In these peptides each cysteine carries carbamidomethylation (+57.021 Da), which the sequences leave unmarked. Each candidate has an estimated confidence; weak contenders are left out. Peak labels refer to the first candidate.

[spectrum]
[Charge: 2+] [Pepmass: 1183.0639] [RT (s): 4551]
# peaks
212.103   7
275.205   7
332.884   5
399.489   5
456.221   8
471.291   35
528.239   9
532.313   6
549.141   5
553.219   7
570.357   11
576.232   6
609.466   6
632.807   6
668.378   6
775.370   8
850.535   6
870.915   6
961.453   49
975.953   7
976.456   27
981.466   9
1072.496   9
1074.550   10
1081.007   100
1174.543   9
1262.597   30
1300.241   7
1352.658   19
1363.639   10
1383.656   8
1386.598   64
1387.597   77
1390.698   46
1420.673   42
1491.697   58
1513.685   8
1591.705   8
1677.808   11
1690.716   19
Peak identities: 275.205 y2, 532.313 y4, 961.453 y8, 1074.550 y9, 1262.597 y11, 1363.639 y12, 1420.673 y13, 1491.697 y14, 1677.808 y16, 975.953 y19 2+, 1081.007 y21-H2O 2+, 1174.543 precursor-NH3 2+
Match: VSIDGSESVAGTGMIGENEQEKK - 0.90
Modified residues: none | Chemical formula: C96H161N27O40S | Matched intensity: 44% | From protein: Zinc finger protein 143 (ZNF143, P52747) | Species: Homo sapiens | Observed mass: 2364.113 Da

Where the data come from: This one is from Homo sapiens. Recorded for this sample: strain: K562; treatment: none (nuclear proteome); extract: nuclear extract, FASP digest; method: label-free, SAX fractionation; fraction: SAX pH 6. Proteolysis: trypsin. Fragmentation | HCD.